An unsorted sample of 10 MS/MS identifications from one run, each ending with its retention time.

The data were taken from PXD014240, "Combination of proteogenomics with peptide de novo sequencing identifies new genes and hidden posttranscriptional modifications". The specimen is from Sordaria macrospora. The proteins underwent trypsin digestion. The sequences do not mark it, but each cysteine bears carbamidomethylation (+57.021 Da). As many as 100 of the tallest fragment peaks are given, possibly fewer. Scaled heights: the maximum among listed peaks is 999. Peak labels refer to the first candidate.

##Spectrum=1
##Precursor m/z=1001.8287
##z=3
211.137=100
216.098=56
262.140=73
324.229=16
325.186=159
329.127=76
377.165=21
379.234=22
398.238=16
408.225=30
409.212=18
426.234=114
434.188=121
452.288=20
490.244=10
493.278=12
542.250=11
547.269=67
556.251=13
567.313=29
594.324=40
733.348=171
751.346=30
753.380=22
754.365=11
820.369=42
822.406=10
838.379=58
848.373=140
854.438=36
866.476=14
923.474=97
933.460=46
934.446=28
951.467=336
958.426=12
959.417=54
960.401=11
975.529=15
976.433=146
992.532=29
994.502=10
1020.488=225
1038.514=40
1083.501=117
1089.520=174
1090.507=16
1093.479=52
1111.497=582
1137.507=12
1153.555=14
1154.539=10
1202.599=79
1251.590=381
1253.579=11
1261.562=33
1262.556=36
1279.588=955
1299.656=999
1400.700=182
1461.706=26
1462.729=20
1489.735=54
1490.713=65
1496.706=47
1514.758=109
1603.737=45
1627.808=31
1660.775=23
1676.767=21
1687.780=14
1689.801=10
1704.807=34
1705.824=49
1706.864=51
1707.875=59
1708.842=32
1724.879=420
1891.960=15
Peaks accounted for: 262.140 y2 | 377.165 y3 | 434.188 y4 | 547.269 y5 | 733.348 y6 | 848.373 y7 | 976.433 y8 | 1089.520 y9 | 1202.599 y10 | 1299.656 y11 | 1400.700 y12 | 1514.758 y13 | 1627.808 y14 | 1724.879 y15 | 490.244 b4 | 751.346 b6 | 838.379 b7 | 951.467 b8 | 1111.497 b9 | 556.251 b9^2 | 1279.588 b11 | 1489.735 b13 | 1704.807 b15 | 958.426 y8-H2O | 959.417 y8-NH3 | 1706.864 y15-H2O | 1707.875 y15-NH3 | 854.438 y15-NH3^2 | 820.369 b7-H2O | 933.460 b8-H2O | 934.446 b8-NH3 | 1093.479 b9-H2O | 1261.562 b11-H2O | 1262.556 b11-NH3 | 1687.780 b15-NH3 | 923.474 a8 | 1083.501 a9 | 1251.590 a11 | 216.098 int(NT) | 324.229 int(PLL) | 325.186 int(PLN) | 329.127 int(CPA) | 379.234 int(PAPL) | 426.234 int(PLNT) | 452.288 int(PLLQ) | 493.278 int(PAPLN) | 567.313 int(PLLQD) | 594.324 int(PAPLNT) | 1705.824 b15 M+1
First choice: EGFRFNSLCPAPLNTPLLQDWLGDDK
Estimated probability: 0.99
Other possibilities: n/a
Recorded at 98.6 min

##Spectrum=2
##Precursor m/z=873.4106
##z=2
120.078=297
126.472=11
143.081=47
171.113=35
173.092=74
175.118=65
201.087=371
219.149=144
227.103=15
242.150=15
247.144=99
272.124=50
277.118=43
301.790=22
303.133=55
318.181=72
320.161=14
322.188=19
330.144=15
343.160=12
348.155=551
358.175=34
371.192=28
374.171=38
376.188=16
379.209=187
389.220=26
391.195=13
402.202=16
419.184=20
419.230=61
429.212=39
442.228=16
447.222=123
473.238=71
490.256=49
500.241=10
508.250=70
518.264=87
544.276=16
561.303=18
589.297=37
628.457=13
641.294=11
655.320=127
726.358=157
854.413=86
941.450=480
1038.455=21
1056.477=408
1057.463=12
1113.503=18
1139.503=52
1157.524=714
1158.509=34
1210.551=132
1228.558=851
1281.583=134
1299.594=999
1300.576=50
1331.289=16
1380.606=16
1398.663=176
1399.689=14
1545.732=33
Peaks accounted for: 175.118 y1 | 322.188 y2 | 379.209 y3 | 508.250 y4 | 655.320 y5 | 726.358 y6 | 854.413 y7 | 941.450 y8 | 1056.477 y9 | 1157.524 y10 | 1228.558 y11 | 1299.594 y12 | 1398.663 y13 | 1545.732 y14 | 201.087 b2 | 348.155 b3 | 447.222 b4 | 518.264 b5 | 589.297 b6 | 1038.455 y9-H2O | 1139.503 y10-H2O | 1210.551 y11-H2O | 1281.583 y12-H2O | 641.294 y12-H2O^2 | 330.144 b3-H2O | 429.212 b4-H2O | 173.092 a2 | 320.161 a3 | 419.230 a4 | 561.303 a6 | 143.081 int(AA) | 171.113 int(VA) | 219.149 int(FV-CO) | 242.150 int(VAA) | 247.144 int(FV) | 277.118 int(EF) | 318.181 int(FVA) | 358.175 int(EFV-H2O) | 376.188 int(EFV) | 389.220 int(FVAA)
First choice: AEFVAATDSQAFEGFR
Estimated probability: 0.99
Other possibilities: n/a
Recorded at 61.0 min

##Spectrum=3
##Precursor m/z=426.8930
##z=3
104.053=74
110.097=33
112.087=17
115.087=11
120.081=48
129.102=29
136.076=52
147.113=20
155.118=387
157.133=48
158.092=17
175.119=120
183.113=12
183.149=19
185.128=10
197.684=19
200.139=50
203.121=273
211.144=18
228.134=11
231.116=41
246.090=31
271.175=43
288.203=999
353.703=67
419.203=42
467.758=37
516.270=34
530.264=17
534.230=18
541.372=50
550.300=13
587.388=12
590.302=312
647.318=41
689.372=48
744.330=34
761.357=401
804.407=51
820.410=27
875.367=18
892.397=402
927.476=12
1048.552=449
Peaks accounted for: 175.119 y1 | 288.203 y2 | 550.300 y4 | 353.703 y5^2 | 467.758 y7^2 | 1048.552 y8 | 590.302 y9^2 | 231.116 b2 | 158.092 y1-NH3 | 271.175 y2-NH3 | 689.372 y5-NH3 | 804.407 y6-NH3 | 516.270 y8-NH3^2 | 203.121 a2 | 200.139 int(NL-CO) | 228.134 int(NL) | 246.090 int(MN) | 419.203 int(DRF) | 534.230 int(DRFD) | 104.053 imm. M | 112.087 imm. R-NH3 | 120.081 imm. F
First choice: VMNLDRFDLR
Estimated probability: 0.99
Other possibilities: n/a
Recorded at 47.8 min

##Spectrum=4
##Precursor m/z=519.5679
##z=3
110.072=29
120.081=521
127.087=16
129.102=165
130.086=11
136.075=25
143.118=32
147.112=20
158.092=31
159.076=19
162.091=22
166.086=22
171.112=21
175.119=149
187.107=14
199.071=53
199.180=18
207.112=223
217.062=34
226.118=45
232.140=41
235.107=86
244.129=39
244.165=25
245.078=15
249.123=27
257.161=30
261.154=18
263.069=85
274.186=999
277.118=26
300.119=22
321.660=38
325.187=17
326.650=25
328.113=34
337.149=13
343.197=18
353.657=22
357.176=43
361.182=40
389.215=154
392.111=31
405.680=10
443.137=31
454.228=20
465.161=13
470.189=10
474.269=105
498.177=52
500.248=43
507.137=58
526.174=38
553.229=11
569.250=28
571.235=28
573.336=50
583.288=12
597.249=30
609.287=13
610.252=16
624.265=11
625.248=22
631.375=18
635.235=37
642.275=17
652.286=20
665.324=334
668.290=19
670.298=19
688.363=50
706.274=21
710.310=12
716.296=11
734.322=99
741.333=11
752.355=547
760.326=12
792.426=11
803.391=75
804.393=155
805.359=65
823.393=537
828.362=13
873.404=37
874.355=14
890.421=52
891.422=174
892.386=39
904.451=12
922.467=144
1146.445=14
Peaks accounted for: 175.119 y1 | 274.186 y2 | 389.215 y3 | 665.324 y5 | 752.355 y6 | 823.393 y7 | 922.467 y8 | 263.069 b2 | 392.111 b3 | 507.137 b4 | 635.235 b5 | 158.092 y1-NH3 | 257.161 y2-NH3 | 500.248 y4-H2O | 904.451 y8-H2O | 199.071 b2-CH4SO | 328.113 b3-CH4SO | 443.137 b4-CH4SO | 571.235 b5-CH4SO | 670.298 b6-CH4SO | 716.296 b6-H2O | 874.355 b8-H2O | 143.118 int(VA-CO) | 159.076 int(AS) | 171.112 int(VA) | 207.112 int(SF-CO) | 235.107 int(SF) | 244.129 int(DK) | 245.078 int(DE) | 249.123 int(FE-CO) | 277.118 int(FE) | 343.197 int(DKV) | 120.081 imm. F
First choice: M(+15.99)DEDKVASFEDVR
Estimated probability: 0.99
Other possibilities: n/a
Recorded at 32.2 min

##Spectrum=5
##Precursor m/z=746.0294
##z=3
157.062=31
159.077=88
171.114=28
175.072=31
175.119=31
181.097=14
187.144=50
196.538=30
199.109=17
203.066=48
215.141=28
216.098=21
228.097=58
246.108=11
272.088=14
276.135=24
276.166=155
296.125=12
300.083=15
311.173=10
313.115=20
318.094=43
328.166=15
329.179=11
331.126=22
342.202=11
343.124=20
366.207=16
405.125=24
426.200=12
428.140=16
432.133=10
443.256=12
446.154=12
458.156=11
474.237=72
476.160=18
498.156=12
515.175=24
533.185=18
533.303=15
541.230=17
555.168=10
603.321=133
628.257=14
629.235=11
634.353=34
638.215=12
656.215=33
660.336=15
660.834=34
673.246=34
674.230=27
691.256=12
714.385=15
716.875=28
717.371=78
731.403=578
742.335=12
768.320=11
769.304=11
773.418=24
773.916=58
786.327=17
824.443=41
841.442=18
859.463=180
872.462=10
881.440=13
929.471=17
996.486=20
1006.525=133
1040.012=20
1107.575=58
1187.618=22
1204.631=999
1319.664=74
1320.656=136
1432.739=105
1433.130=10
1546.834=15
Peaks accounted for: 175.119 y1 | 276.166 y2 | 533.303 y4 | 634.353 y5 | 731.403 y6 | 366.207 y6^2 | 859.463 y7 | 1006.525 y8 | 1107.575 y9 | 1204.631 y10 | 1319.664 y11 | 660.336 y11^2 | 1432.739 y12 | 716.875 y12^2 | 773.418 y13^2 | 159.077 b2 | 246.108 b3 | 476.160 b5 | 691.256 b7 | 714.385 y6-NH3 | 841.442 y7-H2O | 1187.618 y10-NH3 | 872.462 y15-NH3^2 | 929.471 y16-H2O^2 | 228.097 b3-H2O | 343.124 b4-H2O | 458.156 b5-H2O | 673.246 b7-H2O | 674.230 b7-NH3 | 786.327 b8-H2O | 157.062 int(SS-H2O) | 171.114 int(PT-CO) | 175.072 int(SS) | 181.097 int(PT-H2O) | 187.144 int(TI-CO) | 199.109 int(PT) | 203.066 int(SD) | 215.141 int(TI) | 216.098 int(NT) | 276.135 int(FQ) | 300.083 int(SDD-H2O) | 311.173 int(NTI-H2O) | 313.115 int(DNT-H2O) | 318.094 int(SDD) | 329.179 int(NTI) | 331.126 int(DNT) | 342.202 int(ILD) | 405.125 int(SSDD) | 432.133 int(SDDN) | 446.154 int(DDNT) | 474.237 int(PTFQ)
First choice: ASSDDNTILDPTFQPTKETR
Estimated probability: 0.99
Other possibilities: n/a
Recorded at 44.4 min

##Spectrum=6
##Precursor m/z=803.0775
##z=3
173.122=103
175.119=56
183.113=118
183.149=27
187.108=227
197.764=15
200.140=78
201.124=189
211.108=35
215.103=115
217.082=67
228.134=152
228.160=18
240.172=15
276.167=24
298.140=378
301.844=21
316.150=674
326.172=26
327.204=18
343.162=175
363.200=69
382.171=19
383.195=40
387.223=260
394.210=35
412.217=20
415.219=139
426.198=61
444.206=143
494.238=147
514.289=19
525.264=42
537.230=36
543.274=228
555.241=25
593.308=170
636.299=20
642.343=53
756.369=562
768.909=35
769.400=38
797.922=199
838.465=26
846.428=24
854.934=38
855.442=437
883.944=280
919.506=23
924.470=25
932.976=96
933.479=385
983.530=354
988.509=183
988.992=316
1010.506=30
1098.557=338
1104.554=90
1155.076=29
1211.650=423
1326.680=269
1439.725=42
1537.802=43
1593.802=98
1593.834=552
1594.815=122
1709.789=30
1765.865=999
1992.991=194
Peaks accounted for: 175.119 y1 | 276.167 y2 | 363.200 y3 | 494.238 y4 | 593.308 y5 | 756.369 y6 | 855.442 y7 | 983.530 y8 | 1098.557 y9 | 1211.650 y10 | 1326.680 y11 | 768.909 y13^2 | 1593.834 y14 | 854.934 y15^2 | 1765.865 y16 | 932.976 y17^2 | 1992.991 y18 | 201.124 b2 | 316.150 b3 | 415.219 b4 | 543.274 b5 | 642.343 b6 | 846.428 y15-NH3^2 | 924.470 y17-NH3^2 | 183.113 b2-H2O | 298.140 b3-H2O | 525.264 b5-H2O | 387.223 a4 | 187.108 int(DV-CO) | 200.140 int(VQ-CO) | 215.103 int(DV) | 217.082 int(TD) | 228.134 int(VQ) | 326.172 int(PID) | 327.204 int(VQV) | 343.162 int(DVQ) | 383.195 int(DGPI) | 444.206 int(TDVQ)
First choice: VTDVQVGDGPIDLDKVYVMSTR
Estimated probability: 0.99
Other possibilities: n/a
Recorded at 70.1 min

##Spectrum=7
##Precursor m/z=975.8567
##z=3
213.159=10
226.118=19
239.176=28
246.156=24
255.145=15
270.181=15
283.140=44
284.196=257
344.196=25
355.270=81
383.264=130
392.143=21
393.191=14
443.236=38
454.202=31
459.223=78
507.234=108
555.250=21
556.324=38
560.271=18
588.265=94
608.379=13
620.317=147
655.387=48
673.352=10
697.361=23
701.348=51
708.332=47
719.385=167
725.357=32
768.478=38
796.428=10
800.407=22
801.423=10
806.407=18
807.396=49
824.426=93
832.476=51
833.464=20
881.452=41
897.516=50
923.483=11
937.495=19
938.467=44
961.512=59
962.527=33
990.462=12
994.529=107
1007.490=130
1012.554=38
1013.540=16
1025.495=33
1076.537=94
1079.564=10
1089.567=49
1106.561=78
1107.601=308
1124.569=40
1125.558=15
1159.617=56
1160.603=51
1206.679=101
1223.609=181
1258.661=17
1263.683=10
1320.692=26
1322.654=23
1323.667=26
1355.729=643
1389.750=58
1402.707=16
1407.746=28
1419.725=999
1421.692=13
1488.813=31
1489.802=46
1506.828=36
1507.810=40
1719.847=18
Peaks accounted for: 246.156 y2 | 393.191 y3 | 507.234 y4 | 620.317 y5 | 719.385 y6 | 832.476 y7 | 961.512 y8 | 1076.537 y9 | 1223.609 y10 | 1419.725 y12 | 881.452 y26^3 | 284.196 b3 | 383.264 b4 | 608.379 b6 | 994.529 b11 | 1206.679 b13 | 1407.746 b16 | 1506.828 b17 | 443.236 y4-CH4SO | 655.387 y6-CH4SO | 897.516 y8-CH4SO | 1355.729 y12-CH4SO | 1402.707 y12-NH3 | 1389.750 b16-H2O | 1488.813 b17-H2O | 1489.802 b17-NH3 | 355.270 a4 | 213.159 int(LV) | 226.118 int(PQ) | 270.181 int(AVV) | 283.140 int(PQG) | 344.196 int(PVF) | 392.143 int(FDE) | 454.202 int(PQGGN) | 459.223 int(PVFD) | 555.250 int(PQGGNT) | 588.265 int(PVFDE) | 701.348 int(PVFDEI)
First choice: LAVVPQGGNTGLVGGSVPVFDEIVLNM(+15.99)AR
Estimated probability: 0.99
Other possibilities: n/a
Recorded at 98.3 min

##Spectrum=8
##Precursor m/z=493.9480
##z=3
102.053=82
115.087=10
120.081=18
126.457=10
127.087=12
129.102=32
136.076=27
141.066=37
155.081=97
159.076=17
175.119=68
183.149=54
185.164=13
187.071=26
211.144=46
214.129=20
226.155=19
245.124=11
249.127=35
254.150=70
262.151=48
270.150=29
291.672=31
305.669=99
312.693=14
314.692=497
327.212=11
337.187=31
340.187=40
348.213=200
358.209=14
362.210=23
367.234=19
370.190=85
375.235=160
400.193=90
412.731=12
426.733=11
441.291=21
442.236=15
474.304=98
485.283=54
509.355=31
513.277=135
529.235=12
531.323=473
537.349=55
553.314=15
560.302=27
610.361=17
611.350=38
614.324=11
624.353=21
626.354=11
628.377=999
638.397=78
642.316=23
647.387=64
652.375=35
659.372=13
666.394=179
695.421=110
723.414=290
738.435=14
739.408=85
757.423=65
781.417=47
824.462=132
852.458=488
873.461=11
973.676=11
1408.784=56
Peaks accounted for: 175.119 y1 | 262.151 y2 | 375.235 y3 | 474.304 y4 | 531.323 y5 | 628.377 y6 | 314.692 y6^2 | 757.423 y7 | 647.387 y12^2 | 1408.784 y13 | 187.071 b2 | 400.193 b4 | 513.277 b5 | 305.669 b6^2 | 723.414 b7 | 362.210 b7^2 | 852.458 b8 | 426.733 b8^2 | 245.124 y2-NH3 | 358.209 y3-NH3 | 610.361 y6-H2O | 611.350 y6-NH3 | 739.408 y7-H2O | 159.076 a2 | 485.283 a5 | 695.421 a7 | 824.462 a8 | 127.087 int(PG-CO) | 155.081 int(PG) | 183.149 int(IP-CO) | 211.144 int(IP) | 214.129 int(GR) | 254.150 int(PGV) | 327.212 int(GRI) | 340.187 int(PLE) | 367.234 int(PGVL)
First choice: ADGRIPLEPGVLSR
Estimated probability: 0.99
Other possibilities: n/a
Recorded at 45.6 min

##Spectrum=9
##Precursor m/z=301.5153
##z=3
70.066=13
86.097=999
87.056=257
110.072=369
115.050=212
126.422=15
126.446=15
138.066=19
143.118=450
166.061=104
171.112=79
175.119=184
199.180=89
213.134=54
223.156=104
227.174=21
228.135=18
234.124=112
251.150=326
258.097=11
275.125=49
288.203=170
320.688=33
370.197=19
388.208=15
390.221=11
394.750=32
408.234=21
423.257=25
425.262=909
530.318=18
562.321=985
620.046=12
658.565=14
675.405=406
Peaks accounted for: 175.119 y1 | 288.203 y2 | 425.262 y3 | 213.134 y3^2 | 562.321 y4 | 675.405 y5 | 394.750 y6^2 | 423.257 y7^2 | 115.050 b2 | 228.135 b3 | 408.234 y3-NH3 | 87.056 a2 | 143.118 int(GL-CO) | 171.112 int(GL) | 199.180 int(LL-CO) | 223.156 int(LH-CO) | 227.174 int(LL) | 251.150 int(LH) | 275.125 int(HH) | 388.208 int(LHH) | 86.097 imm. L/I | 110.072 imm. H
First choice: GGLLHHIR
Estimated probability: 0.99
Other possibilities: n/a
Recorded at 6.4 min

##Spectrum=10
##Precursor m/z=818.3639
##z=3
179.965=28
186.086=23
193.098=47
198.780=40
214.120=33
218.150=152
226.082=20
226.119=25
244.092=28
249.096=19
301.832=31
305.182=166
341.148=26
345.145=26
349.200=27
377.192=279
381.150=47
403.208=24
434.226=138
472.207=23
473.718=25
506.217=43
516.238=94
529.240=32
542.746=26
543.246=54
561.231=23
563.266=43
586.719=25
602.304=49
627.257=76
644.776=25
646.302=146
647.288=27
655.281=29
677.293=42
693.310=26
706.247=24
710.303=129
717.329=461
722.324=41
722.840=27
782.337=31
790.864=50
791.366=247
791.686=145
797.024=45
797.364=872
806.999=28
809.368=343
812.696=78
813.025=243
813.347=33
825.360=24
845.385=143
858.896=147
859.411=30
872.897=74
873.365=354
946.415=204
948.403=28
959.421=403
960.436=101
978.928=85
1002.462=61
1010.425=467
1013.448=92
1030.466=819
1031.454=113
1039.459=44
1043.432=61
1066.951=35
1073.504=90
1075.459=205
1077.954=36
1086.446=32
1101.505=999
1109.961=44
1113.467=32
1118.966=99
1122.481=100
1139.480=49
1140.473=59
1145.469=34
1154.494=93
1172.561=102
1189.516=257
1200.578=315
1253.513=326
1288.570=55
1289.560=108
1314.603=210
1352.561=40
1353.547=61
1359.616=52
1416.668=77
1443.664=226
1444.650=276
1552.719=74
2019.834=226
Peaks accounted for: 218.150 y2 | 305.182 y3 | 434.226 y4 | 563.266 y5 | 710.303 y6 | 873.365 y7 | 1010.425 y8 | 1139.480 y9 | 1253.513 y10 | 627.257 y10^2 | 1352.561 y11 | 377.192 b3 | 602.304 b5 | 717.329 b6 | 845.385 b7 | 959.421 b8 | 1030.466 b9 | 1101.505 b10 | 1200.578 b11 | 1314.603 b12 | 1443.664 b13 | 722.324 b13^2 | 790.864 b14^2 | 2019.834 b17 | 646.302 y6-CH4SO | 809.368 y7-CH4SO | 561.231 y9-H2O^2 | 1359.616 y12-CH4SO | 1189.516 y20-H2O^2 | 1013.448 b9-NH3 | 542.746 b10-NH3^2 | 782.337 b14-NH3^2 | 1109.961 b19-NH3^2 | 1145.469 b20-NH3^2 | 193.098 a2 | 349.200 a3 | 1073.504 a10 | 812.696 precursor-NH3^3 | 186.086 int(NA) | 214.120 int(VN) | 226.119 int(PQ) | 244.092 int(QD) | 341.148 int(PQD) | 381.150 int(NEH)
First choice: GYRPQDQNAAVNEHYM(+15.99)EESAK
Estimated probability: 0.99
Other possibilities: n/a
Recorded at 14.8 min